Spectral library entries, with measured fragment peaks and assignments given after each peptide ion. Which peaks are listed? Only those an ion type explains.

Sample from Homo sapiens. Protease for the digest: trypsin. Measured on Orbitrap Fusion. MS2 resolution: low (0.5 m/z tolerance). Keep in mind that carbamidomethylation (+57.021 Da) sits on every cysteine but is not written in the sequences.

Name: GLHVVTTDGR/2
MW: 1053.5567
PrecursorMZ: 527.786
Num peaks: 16
143.12 14 a2
157.21 8 y1-H2O
158.13 8 y1-NH3
175.25 20 y1
215.14 8 y2-NH3
232.19 42 y2
290.23 57 b3-H2O
308.29 55 b3
347.21 10 y3
407.23 21 b4
442.78 46 y8++
549.28 41 y5
648.39 67 y6
747.46 100 y7
748.46 29 y7 13C
823.55 11 b8
Chance of being right: 99%

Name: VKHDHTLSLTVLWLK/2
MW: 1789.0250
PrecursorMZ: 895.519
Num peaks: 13
129.14 72 y1-H2O
147.18 73 y1
159.12 69 imm(W)
260.21 50 y2
347.18 37 b3-H2O
446.42 87 y3
480.30 37 b4
559.23 31 y4
647.18 26 y11-H2O++
713.32 30 y12++
782.06 85 y13++
886.69 100 p-H2O++
1344.85 26 b12
Chance of being right: 99%